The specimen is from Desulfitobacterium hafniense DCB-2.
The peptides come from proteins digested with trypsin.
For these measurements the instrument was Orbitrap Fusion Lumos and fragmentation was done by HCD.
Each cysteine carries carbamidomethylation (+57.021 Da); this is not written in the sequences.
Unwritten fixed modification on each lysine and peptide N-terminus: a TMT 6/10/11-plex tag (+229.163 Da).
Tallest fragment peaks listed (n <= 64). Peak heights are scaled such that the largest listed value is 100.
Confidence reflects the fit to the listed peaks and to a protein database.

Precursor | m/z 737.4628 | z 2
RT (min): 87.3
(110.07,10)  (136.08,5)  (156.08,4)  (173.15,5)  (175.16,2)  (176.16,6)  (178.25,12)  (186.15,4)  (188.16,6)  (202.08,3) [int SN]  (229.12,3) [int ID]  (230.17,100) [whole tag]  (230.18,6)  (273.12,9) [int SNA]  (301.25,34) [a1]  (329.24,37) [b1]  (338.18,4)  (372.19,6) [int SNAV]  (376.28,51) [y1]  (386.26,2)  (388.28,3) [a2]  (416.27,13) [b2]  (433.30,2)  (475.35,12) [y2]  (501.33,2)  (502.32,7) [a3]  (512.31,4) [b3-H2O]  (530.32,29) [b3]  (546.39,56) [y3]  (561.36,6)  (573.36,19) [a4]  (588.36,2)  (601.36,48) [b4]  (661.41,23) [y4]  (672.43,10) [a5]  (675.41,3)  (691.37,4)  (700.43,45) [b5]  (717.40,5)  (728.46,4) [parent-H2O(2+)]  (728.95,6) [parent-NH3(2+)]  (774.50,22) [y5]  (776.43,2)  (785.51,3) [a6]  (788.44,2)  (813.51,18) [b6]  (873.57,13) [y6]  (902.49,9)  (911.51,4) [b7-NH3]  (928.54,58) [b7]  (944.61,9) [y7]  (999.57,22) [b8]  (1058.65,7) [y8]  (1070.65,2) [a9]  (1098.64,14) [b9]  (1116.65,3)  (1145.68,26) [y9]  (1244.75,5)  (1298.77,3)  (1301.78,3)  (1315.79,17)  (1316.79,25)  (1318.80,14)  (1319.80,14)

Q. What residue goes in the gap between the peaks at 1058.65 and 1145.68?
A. The residue matching the gap of 87.03 is serine (S), residue mass 87.03.

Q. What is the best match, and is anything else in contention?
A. VSNAVIDAVK - 99%

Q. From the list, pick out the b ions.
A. b1, b2, b3, b4, b5, b6, b7, b8 and b9.

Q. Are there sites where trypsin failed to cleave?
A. Zero missed sites.

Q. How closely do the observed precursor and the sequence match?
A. Since the calculated m/z is 737.4557, the error works out to +9.6 ppm.